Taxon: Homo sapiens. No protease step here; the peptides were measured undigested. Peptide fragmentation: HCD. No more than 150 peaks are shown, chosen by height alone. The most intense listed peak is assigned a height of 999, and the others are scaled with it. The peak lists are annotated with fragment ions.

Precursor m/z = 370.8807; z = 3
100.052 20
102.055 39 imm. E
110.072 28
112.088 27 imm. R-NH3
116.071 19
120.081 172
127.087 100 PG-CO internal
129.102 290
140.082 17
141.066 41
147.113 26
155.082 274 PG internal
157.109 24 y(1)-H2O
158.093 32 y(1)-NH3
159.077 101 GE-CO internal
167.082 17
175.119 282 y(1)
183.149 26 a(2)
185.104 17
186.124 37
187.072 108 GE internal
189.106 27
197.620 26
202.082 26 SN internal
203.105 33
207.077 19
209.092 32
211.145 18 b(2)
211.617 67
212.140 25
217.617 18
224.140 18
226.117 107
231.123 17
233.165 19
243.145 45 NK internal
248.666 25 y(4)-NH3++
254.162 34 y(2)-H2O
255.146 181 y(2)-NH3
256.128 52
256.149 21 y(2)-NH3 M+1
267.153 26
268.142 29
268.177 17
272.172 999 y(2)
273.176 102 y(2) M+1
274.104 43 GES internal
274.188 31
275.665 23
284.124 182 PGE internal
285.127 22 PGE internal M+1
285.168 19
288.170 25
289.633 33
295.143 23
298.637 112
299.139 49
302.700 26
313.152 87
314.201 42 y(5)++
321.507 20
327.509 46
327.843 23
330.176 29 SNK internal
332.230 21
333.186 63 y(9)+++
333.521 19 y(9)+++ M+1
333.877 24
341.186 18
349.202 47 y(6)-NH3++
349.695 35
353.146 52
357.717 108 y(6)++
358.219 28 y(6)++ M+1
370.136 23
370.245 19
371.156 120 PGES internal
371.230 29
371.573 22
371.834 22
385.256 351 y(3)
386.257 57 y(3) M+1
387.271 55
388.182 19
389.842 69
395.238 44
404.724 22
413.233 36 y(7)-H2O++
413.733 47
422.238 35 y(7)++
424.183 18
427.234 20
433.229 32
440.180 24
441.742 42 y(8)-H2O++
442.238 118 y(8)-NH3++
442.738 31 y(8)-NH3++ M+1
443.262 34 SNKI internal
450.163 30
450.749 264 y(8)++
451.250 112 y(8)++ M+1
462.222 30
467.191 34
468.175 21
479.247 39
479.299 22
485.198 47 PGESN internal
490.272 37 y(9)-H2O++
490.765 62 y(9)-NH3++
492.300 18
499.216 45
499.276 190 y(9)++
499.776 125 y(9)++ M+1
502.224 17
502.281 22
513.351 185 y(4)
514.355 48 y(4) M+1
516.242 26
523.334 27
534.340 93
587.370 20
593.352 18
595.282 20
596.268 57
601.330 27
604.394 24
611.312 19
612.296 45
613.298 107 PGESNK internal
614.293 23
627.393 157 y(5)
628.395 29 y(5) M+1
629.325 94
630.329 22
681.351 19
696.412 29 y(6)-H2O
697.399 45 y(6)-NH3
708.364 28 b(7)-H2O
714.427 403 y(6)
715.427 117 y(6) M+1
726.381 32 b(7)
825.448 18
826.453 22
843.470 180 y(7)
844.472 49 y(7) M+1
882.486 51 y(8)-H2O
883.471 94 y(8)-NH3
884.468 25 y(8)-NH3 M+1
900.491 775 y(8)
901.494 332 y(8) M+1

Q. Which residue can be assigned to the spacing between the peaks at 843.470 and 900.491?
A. The residue matching the gap of 57.021 is glycine (G), residue mass 57.021.

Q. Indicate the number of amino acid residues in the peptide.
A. It contains 10 residues.

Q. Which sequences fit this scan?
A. LPGESNKIPR, 0.99